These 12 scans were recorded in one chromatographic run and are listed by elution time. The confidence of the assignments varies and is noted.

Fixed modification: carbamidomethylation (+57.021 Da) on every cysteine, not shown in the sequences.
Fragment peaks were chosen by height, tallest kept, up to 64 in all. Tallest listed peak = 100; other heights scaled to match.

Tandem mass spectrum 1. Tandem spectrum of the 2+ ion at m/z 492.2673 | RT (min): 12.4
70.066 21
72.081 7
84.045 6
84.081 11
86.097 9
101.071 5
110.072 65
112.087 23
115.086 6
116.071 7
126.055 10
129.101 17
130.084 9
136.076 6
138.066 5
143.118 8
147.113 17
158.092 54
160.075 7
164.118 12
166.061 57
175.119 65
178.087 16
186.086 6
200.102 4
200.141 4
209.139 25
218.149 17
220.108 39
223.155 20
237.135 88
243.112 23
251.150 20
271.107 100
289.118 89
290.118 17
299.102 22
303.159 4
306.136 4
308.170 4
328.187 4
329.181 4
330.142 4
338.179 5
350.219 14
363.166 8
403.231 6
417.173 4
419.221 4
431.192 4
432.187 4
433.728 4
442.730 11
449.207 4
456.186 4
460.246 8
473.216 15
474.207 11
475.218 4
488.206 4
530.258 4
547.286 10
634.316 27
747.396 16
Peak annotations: 72.081 imm V, 84.045 imm Q-NH3, 84.081 imm K-NH3, 86.097 imm L/I, 101.071 imm Q, 110.072 imm H, 129.101 y1-H2O, 130.084 y1-NH3, 147.113 y1, 200.141 y2-H2O, 209.139 a2, 218.149 y2, 237.135 b2, 329.181 y3-NH3, 330.142 int SGGQ, 338.179 int HLS, 350.219 b3, 403.231 y4, 419.221 b9++, 433.728 y9-H2O++, 442.730 y9++, 460.246 y5, 530.258 y6-NH3, 547.286 y6, 634.316 y7, 747.396 y8
Matches:
1. VHLSSGGQAK (confidence 99%)
Taxon: Mus musculus

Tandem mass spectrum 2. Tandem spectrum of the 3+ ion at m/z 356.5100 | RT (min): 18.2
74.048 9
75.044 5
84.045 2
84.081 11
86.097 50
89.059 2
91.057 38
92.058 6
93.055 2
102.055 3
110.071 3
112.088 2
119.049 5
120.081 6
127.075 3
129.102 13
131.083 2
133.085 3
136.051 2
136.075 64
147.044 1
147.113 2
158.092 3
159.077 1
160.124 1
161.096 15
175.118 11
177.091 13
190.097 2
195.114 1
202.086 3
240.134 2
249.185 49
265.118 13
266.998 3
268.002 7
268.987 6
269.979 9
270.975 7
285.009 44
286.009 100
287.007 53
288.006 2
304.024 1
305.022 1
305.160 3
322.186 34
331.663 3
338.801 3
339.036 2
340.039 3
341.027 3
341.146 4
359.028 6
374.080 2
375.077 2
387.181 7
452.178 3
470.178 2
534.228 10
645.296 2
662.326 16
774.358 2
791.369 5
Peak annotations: 84.045 imm E-H2O, 84.081 imm K-NH3, 86.097 imm L/I, 102.055 imm E, 112.088 imm R-NH3, 120.081 imm F, 136.075 imm Y, 158.092 y1-NH3, 175.118 y1, 305.160 y2-NH3, 322.186 y2, 331.663 y5++, 341.146 int KD(-h2o)D, 387.181 y6-H2O++, 534.228 y4, 645.296 y5-NH3, 662.326 y5, 791.369 y6
Matches:
1. IYEKD(-h2o)DFR (confidence 45%)
2. IYEKDD(-h2o)FR (confidence 45%)
These differ only in where the modification sits.
Taxon: Mus musculus

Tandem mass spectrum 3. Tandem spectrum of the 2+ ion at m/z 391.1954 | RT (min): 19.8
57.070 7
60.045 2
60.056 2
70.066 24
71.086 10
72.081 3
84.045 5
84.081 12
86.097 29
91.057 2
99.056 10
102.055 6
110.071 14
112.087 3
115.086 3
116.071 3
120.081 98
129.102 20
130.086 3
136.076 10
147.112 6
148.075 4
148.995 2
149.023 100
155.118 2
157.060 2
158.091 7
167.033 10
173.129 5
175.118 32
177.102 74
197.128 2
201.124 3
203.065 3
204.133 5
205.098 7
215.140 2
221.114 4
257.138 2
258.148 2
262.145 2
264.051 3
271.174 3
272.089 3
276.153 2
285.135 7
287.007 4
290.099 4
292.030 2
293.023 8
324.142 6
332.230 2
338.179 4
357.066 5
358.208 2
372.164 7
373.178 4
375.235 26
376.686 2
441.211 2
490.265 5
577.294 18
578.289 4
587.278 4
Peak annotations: 60.045 imm S, 86.097 imm L/I, 112.087 imm R-NH3, 120.081 imm F, 158.091 y1-NH3, 173.129 int SI-CO, 175.118 y1, 177.102 a2, 201.124 int SI, 203.065 int SD, 205.098 b2, 271.174 y2-NH3, 272.089 int SDS-H2O, 290.099 int SDS, 358.208 y3-NH3, 375.235 y3, 490.265 y4, 577.294 y5
Matches:
1. GFSDSIR (confidence 90%)

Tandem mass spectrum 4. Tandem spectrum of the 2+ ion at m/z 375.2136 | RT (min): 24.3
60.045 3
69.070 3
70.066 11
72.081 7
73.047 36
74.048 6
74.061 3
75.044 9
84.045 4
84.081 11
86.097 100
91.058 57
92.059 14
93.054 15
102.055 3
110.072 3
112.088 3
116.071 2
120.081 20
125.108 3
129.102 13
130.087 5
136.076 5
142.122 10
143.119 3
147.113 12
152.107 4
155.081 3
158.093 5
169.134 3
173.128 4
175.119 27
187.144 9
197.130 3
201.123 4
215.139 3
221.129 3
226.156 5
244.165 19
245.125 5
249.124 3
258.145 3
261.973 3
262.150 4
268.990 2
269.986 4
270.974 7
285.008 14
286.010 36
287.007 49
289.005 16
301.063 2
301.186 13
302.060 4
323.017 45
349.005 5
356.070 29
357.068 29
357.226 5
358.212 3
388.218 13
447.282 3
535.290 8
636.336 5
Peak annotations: 60.045 imm S, 70.066 imm P, 74.061 imm T, 84.081 imm K-NH3, 86.097 imm L/I, 120.081 imm F, 129.102 y1-H2O, 130.087 y1-NH3, 147.113 y1, 187.144 a2, 197.130 b2-H2O, 215.139 b2, 226.156 y2-H2O, 244.165 y2, 301.186 y3, 388.218 y4, 535.290 y5, 636.336 y6
Matches:
1. LTFSGPK (confidence 95%)
Taxon: Mus musculus

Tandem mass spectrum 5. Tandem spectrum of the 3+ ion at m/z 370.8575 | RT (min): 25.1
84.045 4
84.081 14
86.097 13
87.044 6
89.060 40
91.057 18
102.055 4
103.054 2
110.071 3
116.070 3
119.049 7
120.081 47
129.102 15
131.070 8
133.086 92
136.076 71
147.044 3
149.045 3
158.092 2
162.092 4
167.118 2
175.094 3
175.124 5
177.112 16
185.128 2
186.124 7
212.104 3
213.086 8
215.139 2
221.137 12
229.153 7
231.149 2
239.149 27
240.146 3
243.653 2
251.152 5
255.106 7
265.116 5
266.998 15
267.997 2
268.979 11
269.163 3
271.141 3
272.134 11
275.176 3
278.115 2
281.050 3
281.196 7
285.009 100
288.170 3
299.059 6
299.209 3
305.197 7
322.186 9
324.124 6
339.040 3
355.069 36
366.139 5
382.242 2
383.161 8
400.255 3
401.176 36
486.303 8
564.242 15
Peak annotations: 84.045 imm E-H2O, 84.081 imm K-NH3, 86.097 imm L/I, 102.055 imm E, 120.081 imm F, 136.076 imm Y, 158.092 y1-NH3, 186.124 b2, 255.106 y2-NH3, 272.134 y2, 281.196 b3-H2O, 299.209 b3, 382.242 b4-H2O, 383.161 y3-H2O, 400.255 b4, 401.176 y3, 564.242 y4
Matches:
1. GKITFYED(-h2o)R (confidence 90%)

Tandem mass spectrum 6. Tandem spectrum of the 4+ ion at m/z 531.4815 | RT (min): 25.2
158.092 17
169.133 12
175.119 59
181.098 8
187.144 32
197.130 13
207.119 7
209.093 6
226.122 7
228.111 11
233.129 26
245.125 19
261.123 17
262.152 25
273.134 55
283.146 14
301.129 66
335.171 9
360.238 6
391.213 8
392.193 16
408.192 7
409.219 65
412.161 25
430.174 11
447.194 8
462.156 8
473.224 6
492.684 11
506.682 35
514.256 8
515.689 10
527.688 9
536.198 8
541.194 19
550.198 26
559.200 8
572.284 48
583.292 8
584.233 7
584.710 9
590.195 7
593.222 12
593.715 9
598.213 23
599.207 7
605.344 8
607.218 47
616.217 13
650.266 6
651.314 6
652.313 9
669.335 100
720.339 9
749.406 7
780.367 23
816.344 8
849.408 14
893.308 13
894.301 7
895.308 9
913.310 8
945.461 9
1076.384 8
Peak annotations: none
Matches: no peptide assigned

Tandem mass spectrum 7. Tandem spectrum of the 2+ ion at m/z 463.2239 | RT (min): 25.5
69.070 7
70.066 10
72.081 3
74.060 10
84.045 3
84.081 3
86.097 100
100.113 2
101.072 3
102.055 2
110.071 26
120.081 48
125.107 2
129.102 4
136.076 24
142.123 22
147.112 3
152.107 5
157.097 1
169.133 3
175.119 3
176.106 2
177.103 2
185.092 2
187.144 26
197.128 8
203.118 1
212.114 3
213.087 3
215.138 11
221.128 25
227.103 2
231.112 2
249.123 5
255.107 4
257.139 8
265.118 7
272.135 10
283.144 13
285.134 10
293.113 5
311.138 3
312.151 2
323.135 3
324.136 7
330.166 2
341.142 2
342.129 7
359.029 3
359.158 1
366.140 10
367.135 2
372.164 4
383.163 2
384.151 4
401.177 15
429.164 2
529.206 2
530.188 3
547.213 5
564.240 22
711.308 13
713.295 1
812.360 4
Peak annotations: 74.060 imm T, 84.045 imm E-H2O, 86.097 imm L/I, 102.055 imm E, 120.081 imm F, 136.076 imm Y, 175.119 y1, 187.144 a2, 197.128 b2-H2O, 215.138 b2, 221.128 int TF-CO, 231.112 int TF-H2O, 249.123 int TF, 255.107 y2-NH3, 265.118 int YE-CO, 272.135 y2, 283.144 int FY-CO, 293.113 int YE, 311.138 int FY, 383.163 y3-H2O, 384.151 y3-NH3, 401.177 y3, 547.213 y4-NH3, 564.240 y4, 711.308 y5, 812.360 y6
Matches:
1. ITFYED(-h2o)R (confidence 90%)

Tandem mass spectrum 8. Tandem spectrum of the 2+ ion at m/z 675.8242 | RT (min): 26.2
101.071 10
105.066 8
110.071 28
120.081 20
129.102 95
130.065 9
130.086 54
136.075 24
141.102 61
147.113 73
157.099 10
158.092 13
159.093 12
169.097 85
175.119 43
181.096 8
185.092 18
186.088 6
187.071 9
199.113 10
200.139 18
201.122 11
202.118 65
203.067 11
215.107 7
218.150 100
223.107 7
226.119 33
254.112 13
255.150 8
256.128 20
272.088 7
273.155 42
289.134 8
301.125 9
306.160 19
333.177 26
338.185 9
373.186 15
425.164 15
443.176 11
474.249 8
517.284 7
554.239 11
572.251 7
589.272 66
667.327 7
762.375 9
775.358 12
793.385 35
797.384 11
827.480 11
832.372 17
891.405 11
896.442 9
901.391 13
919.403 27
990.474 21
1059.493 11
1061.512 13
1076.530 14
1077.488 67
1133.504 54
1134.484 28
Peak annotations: 101.071 imm Q, 120.081 imm F, 129.102 y1-H2O, 130.086 y1-NH3, 147.113 y1, 159.093 imm W, 200.139 y2-H2O, 201.122 y2-NH3, 218.150 y2, 333.177 y3, 474.249 b3, 572.251 b4-NH3, 589.272 b4, 762.375 y7, 775.358 b5, 832.372 b6, 891.405 a7, 901.391 b7-H2O, 919.403 b7, 1133.504 b9
Matches:
1. (ac)-RFQDWGSVDAK (confidence 70%)
2. something unlisted (confidence 30%)

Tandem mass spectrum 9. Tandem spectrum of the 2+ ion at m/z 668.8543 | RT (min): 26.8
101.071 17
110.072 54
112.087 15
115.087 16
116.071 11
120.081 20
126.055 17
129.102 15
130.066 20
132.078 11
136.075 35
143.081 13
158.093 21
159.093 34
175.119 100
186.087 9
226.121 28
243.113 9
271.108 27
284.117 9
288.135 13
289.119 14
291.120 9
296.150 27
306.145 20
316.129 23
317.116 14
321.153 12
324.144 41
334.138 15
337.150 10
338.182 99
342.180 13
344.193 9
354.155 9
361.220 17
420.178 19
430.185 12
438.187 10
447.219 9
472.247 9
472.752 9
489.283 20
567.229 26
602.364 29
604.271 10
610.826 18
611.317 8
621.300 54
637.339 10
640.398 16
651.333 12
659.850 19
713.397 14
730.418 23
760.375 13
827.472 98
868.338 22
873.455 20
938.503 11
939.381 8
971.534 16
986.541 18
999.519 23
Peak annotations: 101.071 imm Q, 112.087 imm R-NH3, 136.075 imm Y, 143.081 a1, 158.093 y1-NH3, 175.119 y1, 306.145 a2, 316.129 b2-H2O, 317.116 b2-NH3, 321.153 y2-NH3, 334.138 b2, 338.182 y2, 447.219 b3, 604.271 y5-NH3, 621.300 y5, 659.850 precursor-H2O++, 760.375 y6-NH3, 873.455 y7-NH3, 971.534 a8, 986.541 y8-NH3, 999.519 b8
Matches:
1. (ac)-QYLLRPGEYR (confidence 85%)
2. something unlisted (confidence 15%)

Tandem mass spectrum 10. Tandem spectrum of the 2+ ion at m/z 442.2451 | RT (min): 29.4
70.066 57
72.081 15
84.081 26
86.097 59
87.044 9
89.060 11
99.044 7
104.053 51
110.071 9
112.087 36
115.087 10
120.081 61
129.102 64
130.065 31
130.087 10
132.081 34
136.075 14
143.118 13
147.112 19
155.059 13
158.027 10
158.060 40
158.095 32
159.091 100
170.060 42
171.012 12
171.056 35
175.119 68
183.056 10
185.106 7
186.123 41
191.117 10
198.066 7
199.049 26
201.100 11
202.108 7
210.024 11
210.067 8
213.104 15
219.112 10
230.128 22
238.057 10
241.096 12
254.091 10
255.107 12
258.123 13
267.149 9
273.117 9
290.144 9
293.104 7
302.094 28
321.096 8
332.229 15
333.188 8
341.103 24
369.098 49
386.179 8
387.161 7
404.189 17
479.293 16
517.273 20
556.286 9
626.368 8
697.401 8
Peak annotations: 84.081 imm K-NH3, 120.081 imm F, 129.102 y1-H2O, 130.087 y1-NH3, 147.112 y1, 159.091 imm W, 230.128 a2, 258.123 b2, 332.229 y3, 479.293 y4, 626.368 y5, 697.401 y6
Matches:
1. WAFFGKK (confidence 80%)
2. something unlisted (confidence 20%)

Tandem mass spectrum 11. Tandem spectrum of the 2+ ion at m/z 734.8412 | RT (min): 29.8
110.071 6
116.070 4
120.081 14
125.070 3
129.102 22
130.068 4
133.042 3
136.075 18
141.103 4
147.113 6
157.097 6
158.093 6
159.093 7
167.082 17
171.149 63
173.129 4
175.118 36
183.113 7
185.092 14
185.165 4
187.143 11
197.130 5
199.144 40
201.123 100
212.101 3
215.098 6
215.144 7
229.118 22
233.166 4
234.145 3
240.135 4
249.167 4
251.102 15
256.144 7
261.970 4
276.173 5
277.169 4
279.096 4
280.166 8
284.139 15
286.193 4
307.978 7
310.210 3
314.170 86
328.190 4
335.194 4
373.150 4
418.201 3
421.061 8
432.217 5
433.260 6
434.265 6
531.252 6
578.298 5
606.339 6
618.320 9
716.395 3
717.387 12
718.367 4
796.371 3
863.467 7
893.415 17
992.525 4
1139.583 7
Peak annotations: 129.102 y1-H2O, 136.075 imm Y, 147.113 y1, 159.093 imm W, 234.145 y2, 251.102 a2, 279.096 b2, 335.194 y3, 578.298 y5, 796.371 y7, 893.415 y8
Matches:
1. DYPSLPSMGWTSK (confidence 75%)
2. something unlisted (confidence 25%)

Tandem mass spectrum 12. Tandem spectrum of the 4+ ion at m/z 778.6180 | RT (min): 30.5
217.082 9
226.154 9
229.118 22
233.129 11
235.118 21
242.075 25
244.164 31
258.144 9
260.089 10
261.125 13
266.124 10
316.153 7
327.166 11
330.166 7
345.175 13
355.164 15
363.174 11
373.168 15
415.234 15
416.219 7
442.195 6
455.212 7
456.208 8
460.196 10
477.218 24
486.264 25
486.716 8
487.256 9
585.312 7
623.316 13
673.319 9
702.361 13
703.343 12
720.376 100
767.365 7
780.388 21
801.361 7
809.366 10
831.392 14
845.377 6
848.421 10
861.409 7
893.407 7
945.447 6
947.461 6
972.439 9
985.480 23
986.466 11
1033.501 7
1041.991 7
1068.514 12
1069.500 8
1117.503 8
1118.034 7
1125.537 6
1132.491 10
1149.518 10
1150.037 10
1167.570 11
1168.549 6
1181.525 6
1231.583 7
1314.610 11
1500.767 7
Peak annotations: 226.154 y2-H2O, 235.118 y5-NH3++, 244.164 y2, 258.144 int SGI, 266.124 int HAG, 345.175 int SGIS, 363.174 int HQP, 373.168 int LDSG, 415.234 y4, 477.218 int PHAGN, 486.264 y5, 623.316 y6, 703.343 y7-NH3, 720.376 y7, 809.366 y20+++, 831.392 y8-NH3, 848.421 y8, 985.480 y9, 1132.491 b19++, 1231.583 y11
Matches:
1. TVLDSGISELMTHMW(diox)FVM(ox)HQPHAGNPK (confidence 15%)
2. TVLDSGISELM(diox)THMWFVM(ox)HQPHAGNPK (confidence 10%)
3. TVLDSGISELMTHM(diox)WFVM(ox)HQPHAGNPK (confidence 10%)
4. something unlisted (confidence 65%)
These differ only in where the modification sits.

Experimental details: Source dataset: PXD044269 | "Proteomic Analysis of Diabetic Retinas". This sample is of Mus musculus origin. The study asks how diabetes changes the retinal proteome and O-glycoproteome in mice. Retinas from streptozotocin-induced diabetic and vehicle-treated control mice were taken 12 weeks after injection and analysed by global GeLC-MS/MS proteomics, with a separate O-glycan enriched workflow. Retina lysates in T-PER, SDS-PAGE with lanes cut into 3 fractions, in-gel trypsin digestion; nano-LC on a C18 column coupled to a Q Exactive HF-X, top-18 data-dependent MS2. Sample details: strain: C57BL/6J; material: retina; extract: global proteome (no glycan enrichment). Digested with trypsin. Fragmentation type: HCD.